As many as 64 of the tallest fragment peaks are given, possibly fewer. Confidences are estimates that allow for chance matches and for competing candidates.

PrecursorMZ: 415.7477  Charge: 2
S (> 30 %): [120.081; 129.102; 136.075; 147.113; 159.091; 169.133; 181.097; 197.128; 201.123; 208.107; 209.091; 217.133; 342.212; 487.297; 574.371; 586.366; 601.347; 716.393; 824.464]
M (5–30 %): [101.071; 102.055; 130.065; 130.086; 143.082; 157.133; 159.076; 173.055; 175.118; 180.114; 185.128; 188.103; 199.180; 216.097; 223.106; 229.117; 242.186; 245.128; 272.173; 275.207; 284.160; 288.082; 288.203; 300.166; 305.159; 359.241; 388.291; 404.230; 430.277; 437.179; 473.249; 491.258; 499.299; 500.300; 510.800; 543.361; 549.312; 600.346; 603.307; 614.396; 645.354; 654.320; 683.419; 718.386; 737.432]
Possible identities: {"FPVGAAIR": "99%"}
Modifications: none
Molecular formula: C39H63N11O9
Mass error: -0.2 ppm
Backbone bonds with an ion: 7 of 7
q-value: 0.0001
Residues whose order the peaks leave open: none
Fragment ions:
175.12,y(1)
288.20,y(2)
359.24,y(3)
430.28,y(4)
487.30,y(5)
586.37,y(6)
683.42,y(7)
342.21,y(7) 2+
245.13,b(2)
217.13,a(2)
120.08,immonium F
Likely interfering peptide: QPPVSYWLKK/3 at m/z 415.90, with y(1) 147.11, y(2) 275.21, y(3) 388.29, y(4) 574.37, y(5) 737.43, y(6) 824.46

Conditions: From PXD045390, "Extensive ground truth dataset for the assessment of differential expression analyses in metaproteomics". Digestion was done with trypsin. Which instrument and fragmentation? Orbitrap Exploris 480 and HCD.